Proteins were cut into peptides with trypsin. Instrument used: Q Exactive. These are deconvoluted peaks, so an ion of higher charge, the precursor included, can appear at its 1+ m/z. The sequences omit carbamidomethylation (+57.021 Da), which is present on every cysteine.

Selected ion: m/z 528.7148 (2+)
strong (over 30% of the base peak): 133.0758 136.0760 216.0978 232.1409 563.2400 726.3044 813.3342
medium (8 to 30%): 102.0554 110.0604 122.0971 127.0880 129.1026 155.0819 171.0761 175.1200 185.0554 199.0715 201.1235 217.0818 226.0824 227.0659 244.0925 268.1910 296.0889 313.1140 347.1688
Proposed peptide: NESYSEDGR
P(correct): 0.99
PTMs: none; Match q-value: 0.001; Precursor neutral mass: 1055.415 Da; Residues whose order the peaks leave open: N1-E2, S5-E6
Annotation: 102.0554 = imm. E | 136.0760 = imm. Y | 175.1200 = y1 | 199.0715 = internal-ES-H2O | 216.0978 = a2 | 217.0818 = internal-ES | 226.0824 = b2-H2O | 227.0659 = b2-NH3 | 232.1409 = y2 | 244.0925 = b2 | 313.1140 = b3-H2O | 347.1688 = y3 | 563.2400 = y5 | 726.3044 = y6 | 813.3342 = y7